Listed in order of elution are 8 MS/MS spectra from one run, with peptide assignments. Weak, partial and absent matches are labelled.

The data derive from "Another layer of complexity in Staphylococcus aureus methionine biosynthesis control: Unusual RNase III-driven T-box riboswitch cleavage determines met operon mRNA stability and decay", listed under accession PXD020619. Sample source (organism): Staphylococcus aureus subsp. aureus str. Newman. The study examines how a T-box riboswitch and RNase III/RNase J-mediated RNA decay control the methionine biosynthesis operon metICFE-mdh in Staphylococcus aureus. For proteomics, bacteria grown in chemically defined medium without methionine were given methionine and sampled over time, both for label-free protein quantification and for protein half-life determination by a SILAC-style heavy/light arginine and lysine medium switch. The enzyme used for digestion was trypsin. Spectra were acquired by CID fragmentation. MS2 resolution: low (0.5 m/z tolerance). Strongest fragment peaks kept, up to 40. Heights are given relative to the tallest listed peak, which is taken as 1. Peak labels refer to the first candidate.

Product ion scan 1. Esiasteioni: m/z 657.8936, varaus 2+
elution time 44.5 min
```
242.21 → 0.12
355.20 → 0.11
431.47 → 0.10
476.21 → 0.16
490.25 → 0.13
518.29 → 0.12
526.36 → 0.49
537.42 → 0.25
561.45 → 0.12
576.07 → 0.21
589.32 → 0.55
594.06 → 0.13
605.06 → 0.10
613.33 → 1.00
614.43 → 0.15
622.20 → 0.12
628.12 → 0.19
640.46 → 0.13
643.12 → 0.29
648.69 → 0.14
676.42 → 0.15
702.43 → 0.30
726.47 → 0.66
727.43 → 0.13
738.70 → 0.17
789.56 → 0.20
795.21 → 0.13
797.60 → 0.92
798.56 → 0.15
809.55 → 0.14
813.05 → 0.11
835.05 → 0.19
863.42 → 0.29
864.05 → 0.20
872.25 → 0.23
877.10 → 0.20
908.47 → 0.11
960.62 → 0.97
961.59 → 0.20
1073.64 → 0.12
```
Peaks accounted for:
| m/z | ion |
|---|---|
| 526.36 | y4 |
| 613.33 | y5 +S |
| 726.47 | y6 +I |
| 797.60 | y7 +A |
| 960.62 | y8 +Y |
| 1073.64 | y9 +I |
| 537.42 | y9(2+) |
| 594.06 | y10(2+) +I |
| 242.21 | b3 +GAI |
| 355.20 | b4 +I |
| 518.29 | b5 +Y |
| 589.32 | b6 +A |
| 702.43 | b7 +I |
| 789.56 | b8 +S |
| 490.25 | a5 |
| 614.43 | y5 iso1 |
| 727.43 | y6 iso1 |
| 798.56 | y7 iso1 |
| 961.59 | y8 iso1 |
Sequences that fit:
#1 GAIIYAISPK[Carbamidomethyl]PK (65%)
#2 GAIIYAISPKPK[Carbamidomethyl] (5%)
The fragments leave the site open.
Neutral mass: 1313.773 Da

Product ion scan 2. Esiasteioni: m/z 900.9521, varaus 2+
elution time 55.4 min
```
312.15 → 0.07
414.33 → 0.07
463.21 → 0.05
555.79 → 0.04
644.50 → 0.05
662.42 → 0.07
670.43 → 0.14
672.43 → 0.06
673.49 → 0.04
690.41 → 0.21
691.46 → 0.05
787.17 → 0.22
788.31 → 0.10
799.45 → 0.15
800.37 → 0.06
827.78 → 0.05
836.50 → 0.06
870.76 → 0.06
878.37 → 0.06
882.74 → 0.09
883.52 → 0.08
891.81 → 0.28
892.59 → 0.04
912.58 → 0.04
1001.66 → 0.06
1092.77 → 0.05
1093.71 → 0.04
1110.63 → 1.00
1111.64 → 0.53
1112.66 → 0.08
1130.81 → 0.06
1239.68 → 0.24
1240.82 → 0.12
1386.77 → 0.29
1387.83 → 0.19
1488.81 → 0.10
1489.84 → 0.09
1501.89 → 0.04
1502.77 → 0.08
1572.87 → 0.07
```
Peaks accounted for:
| m/z | ion |
|---|---|
| 312.15 | y2 +HR |
| 670.43 | y6 |
| 799.45 | y7 +E |
| 912.58 | y8 +I |
| 1110.63 | y10 +PT |
| 555.79 | y10(2+) |
| 1239.68 | y11 +E |
| 1386.77 | y12 +F |
| 1501.89 | y13 +D |
| 1572.87 | y14 +A |
| 787.17 | y14(2+) |
| 836.50 | y15(2+) +V |
| 414.33 | b4 |
| 690.41 | b6 +FE |
| 1001.66 | b9 +PTI |
| 1130.81 | b10 +E |
| 1488.81 | b14 |
| 1092.77 | y10-H2O |
| 672.43 | b6-H2O |
| 662.42 | a6 |
| 891.81 | precursor-H2O(2+) |
| 691.46 | b6 iso1 |
| 800.37 | y7 iso1 |
| 1093.71 | y10-H2O iso1 |
| 1111.64 | y10 iso1 |
| 1240.82 | y11 iso1 |
| 1387.83 | y12 iso1 |
| 1489.84 | b14 iso1 |
Sequences that fit:
#1 KVADFEPTIESAAEHR picked at isotope +1 (99%)
Chemical formula: C78H122N22O27
Calculated mass: 1798.8850 Da
Neutral mass: 1799.890 Da (M+1 peak)

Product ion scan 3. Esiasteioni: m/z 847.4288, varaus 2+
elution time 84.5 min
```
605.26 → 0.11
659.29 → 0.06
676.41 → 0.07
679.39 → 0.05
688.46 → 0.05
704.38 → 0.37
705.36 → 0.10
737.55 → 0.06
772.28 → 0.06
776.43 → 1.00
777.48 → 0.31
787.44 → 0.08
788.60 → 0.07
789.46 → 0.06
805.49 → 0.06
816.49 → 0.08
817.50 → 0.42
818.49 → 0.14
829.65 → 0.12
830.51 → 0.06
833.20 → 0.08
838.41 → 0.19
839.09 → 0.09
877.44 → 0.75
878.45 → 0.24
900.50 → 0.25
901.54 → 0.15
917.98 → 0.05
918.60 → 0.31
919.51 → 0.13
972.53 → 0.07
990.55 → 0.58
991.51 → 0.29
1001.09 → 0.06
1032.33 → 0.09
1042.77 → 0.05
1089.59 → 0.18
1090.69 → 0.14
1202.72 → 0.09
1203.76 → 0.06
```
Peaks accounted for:
| m/z | ion |
|---|---|
| 679.39 | y6 |
| 776.43 | y7 +P |
| 877.44 | y8 +T |
| 990.55 | y9 +L |
| 1089.59 | y10 +V |
| 1202.72 | y11 +L |
| 704.38 | b7 |
| 817.50 | b8 +L |
| 918.60 | b9 +T |
| 972.53 | y9-H2O |
| 900.50 | b9-H2O |
| 676.41 | a7 |
| 605.26 | b6 or y5-NH3 |
| 838.41 | precursor-H2O(2+) |
| 705.36 | b7 iso1 |
| 777.48 | y7 iso1 |
| 818.49 | b8 iso1 |
| 878.45 | y8 iso1 |
| 901.54 | b9-H2O iso1 |
| 919.51 | b9 iso1 |
| 991.51 | y9 iso1 |
| 1090.69 | y10 iso1 |
| 1203.76 | y11 iso1 |
Sequences that fit:
#1 AYGAELVLTPGSEAM[Carbamidomethyl]K (20%)
#2 AYGAELVLTPGSE[Carbamidomethyl]AMK (15%)
The fragments leave the site open.
Neutral mass: 1692.843 Da

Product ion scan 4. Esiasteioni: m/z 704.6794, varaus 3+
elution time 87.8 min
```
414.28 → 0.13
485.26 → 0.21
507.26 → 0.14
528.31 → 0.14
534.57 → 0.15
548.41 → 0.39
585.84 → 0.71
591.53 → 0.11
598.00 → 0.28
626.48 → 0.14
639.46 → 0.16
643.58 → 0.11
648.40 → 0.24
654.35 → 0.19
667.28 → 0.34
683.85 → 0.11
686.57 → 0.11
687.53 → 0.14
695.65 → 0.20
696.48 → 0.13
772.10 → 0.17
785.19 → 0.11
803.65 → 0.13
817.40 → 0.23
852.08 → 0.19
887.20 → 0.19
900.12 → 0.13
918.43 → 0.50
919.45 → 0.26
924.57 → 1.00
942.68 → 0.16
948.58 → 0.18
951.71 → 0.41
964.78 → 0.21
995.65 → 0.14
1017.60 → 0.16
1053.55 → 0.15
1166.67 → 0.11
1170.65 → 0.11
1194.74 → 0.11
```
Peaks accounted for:
| m/z | ion |
|---|---|
| 507.26 | y5 |
| 654.35 | y6 +F |
| 817.40 | y7 +Y |
| 918.43 | y8 +T |
| 1017.60 | y9 +V |
| 626.48 | y11(2+) +PH |
| 772.10 | y13(2+) +KY |
| 887.20 | y15(2+) +TE |
| 951.71 | y16(2+) +E |
| 548.41 | b9(2+) |
| 1194.74 | b10 +V |
| 598.00 | b10(2+) |
| 648.40 | b11(2+) +T |
| 803.65 | b13(2+) +YF |
| 639.46 | b11-H2O(2+) |
| 919.45 | y8 iso1 |
Sequences that fit:
#1 [Delta:H(2)C(2)]-IAETEKYPHVTYFMSGGR (75%)
Neutral mass: 2111.016 Da

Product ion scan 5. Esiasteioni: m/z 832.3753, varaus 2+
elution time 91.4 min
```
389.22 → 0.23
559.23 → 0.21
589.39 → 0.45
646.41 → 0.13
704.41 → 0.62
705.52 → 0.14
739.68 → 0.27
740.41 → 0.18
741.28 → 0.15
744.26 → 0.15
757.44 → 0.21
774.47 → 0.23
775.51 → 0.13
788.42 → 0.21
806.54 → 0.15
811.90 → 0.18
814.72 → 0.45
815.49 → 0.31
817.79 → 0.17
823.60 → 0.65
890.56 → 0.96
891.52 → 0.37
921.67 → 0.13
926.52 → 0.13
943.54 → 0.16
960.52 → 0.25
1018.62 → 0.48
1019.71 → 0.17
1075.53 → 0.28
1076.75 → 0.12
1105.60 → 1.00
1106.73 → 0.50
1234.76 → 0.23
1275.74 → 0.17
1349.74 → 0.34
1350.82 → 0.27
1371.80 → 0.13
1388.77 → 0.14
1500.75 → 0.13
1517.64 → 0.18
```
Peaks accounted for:
| m/z | ion |
|---|---|
| 389.22 | y3 +LEK |
| 589.39 | y5 +SL |
| 704.41 | y6 +N[Deamidated] |
| 890.56 | y7 +W |
| 1018.62 | y8 +Q |
| 1105.60 | y9 +S |
| 1234.76 | y10 +E |
| 1349.74 | y11 +D |
| 559.23 | b5 |
| 646.41 | b6 +S |
| 774.47 | b7 +Q |
| 960.52 | b8 +W |
| 1075.53 | b9 +N[Deamidated] |
| 1275.74 | b11 +SL |
| 1388.77 | b12 +L |
| 1517.64 | b13 +E |
| 757.44 | b7-NH3 |
| 943.54 | b8-NH3 |
| 1371.80 | b12-NH3 |
| 1500.75 | b13-NH3 |
| 823.60 | precursor-H2O(2+) |
| 705.52 | y6 iso1 |
| 775.51 | b7 iso1 |
| 891.52 | y7 iso1 |
| 1019.71 | y8 iso1 |
| 1106.73 | y9 iso1 |
| 1350.82 | y11 iso1 |
Sequences that fit:
#1 ANEDESQWN[Deamidated]SLLEK (99%)
Chemical formula: C70H106N18O29
Calculated mass: 1662.7373 Da
Error: -0.8 ppm
Neutral mass: 1662.736 Da

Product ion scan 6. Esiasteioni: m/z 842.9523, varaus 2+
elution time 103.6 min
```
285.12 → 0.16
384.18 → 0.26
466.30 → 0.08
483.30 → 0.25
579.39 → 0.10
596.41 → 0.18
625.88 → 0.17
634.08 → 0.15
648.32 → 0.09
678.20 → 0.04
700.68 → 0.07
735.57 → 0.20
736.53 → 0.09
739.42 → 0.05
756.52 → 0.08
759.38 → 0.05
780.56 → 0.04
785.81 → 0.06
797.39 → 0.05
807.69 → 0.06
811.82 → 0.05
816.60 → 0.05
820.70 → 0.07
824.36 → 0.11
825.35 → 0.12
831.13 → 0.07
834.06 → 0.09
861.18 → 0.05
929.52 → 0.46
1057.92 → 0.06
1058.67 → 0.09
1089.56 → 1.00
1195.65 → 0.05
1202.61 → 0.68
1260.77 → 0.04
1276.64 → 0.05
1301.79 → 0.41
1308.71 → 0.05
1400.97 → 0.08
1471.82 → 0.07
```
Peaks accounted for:
| m/z | ion |
|---|---|
| 929.52 | y8 |
| 1089.56 | y9 +C[Carbamidomethyl] |
| 1202.61 | y10 +I |
| 1301.79 | y11 +V |
| 1400.97 | y12 +V |
| 1471.82 | y13 +A |
| 785.81 | y14(2+) +V |
| 285.12 | b3 +[Carbamidomethyl]-GVA |
| 384.18 | b4 +V |
| 483.30 | b5 +V |
| 596.41 | b6 +I |
| 756.52 | b7 +C[Carbamidomethyl] |
| 1195.65 | b11 |
| 1308.71 | b12 +L |
| 466.30 | b5-NH3 |
| 579.39 | b6-NH3 |
| 739.42 | b7-NH3 |
| 834.06 | precursor-H2O(2+) |
Sequences that fit:
#1 [Carbamidomethyl]-GVAVVIC[Carbamidomethyl]PNDLLTEK (80%)
Neutral mass: 1683.890 Da

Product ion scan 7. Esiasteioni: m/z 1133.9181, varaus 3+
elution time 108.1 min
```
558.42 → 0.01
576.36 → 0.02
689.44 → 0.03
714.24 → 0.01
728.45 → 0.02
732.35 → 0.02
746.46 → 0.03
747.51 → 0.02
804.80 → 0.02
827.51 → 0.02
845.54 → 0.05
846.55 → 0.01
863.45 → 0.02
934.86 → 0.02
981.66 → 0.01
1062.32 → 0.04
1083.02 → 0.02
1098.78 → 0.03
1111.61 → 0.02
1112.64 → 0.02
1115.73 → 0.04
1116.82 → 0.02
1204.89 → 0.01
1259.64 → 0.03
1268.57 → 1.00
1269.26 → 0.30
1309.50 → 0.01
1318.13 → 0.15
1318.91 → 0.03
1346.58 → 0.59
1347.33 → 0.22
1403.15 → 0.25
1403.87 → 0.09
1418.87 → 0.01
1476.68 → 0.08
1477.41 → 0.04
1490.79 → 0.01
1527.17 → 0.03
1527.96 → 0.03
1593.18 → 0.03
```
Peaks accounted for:
| m/z | ion |
|---|---|
| 1268.57 | y22(2+) |
| 1346.58 | y24(2+) +GV |
| 1403.15 | y25(2+) +L |
| 1476.68 | y26(2+) +F |
| 1527.17 | y27(2+) +T |
| 1593.18 | y28(2+) +M |
| 1062.32 | y28(3+) |
| 1259.64 | y22-H2O(2+) |
| 689.44 | b6-H2O |
| 845.54 | b8-H2O |
| 846.55 | b8-H2O iso1 |
Sequences that fit:
#1 TIMTFLGVPSYETIIIEGHN[Deamidated]AEPHKTEEIK picked at isotope +1 (90%)
Chemical formula: C153H240N36O49S
Calculated mass: 3397.7116 Da
Neutral mass: 3398.732 Da (M+1 peak)

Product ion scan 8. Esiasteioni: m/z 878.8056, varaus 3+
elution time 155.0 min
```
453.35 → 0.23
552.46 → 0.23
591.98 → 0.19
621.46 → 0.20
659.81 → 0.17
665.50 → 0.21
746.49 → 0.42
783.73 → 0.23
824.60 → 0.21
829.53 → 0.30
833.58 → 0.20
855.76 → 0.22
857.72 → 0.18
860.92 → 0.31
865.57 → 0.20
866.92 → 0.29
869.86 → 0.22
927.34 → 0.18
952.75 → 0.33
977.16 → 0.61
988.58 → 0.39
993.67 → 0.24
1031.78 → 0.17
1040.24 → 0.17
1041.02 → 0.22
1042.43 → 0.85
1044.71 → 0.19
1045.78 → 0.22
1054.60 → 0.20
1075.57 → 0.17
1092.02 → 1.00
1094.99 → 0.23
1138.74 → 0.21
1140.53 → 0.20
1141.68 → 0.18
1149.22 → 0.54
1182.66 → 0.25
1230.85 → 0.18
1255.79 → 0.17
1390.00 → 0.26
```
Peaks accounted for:
| m/z | ion |
|---|---|
| 453.35 | y3 +DYR |
| 552.46 | y4 +V |
| 665.50 | y5 +I |
| 865.57 | y7 +TV |
| 952.75 | y8 +S |
| 1138.74 | y10 +SV |
| 1182.66 | b10 |
| 591.98 | b10(2+) |
| 1042.43 | b19(2+) |
| 1092.02 | b20(2+) +V |
| 1149.22 | b21(2+) +D |
| 1230.85 | b22(2+) +Y |
| 746.49 | y6-H2O |
| 783.73 | b14-H2O(2+) |
| 927.34 | b17-H2O(2+) |
Sequences that fit:
#1 [Carbamidomethyl]-KQLVDEIAEVLSNSVSTVIVDYR (25%)
#2 K[Carbamidomethyl]QLVDEIAEVLSNSVSTVIVDYR (5%)
The fragments leave the site open.
Neutral mass: 2633.395 Da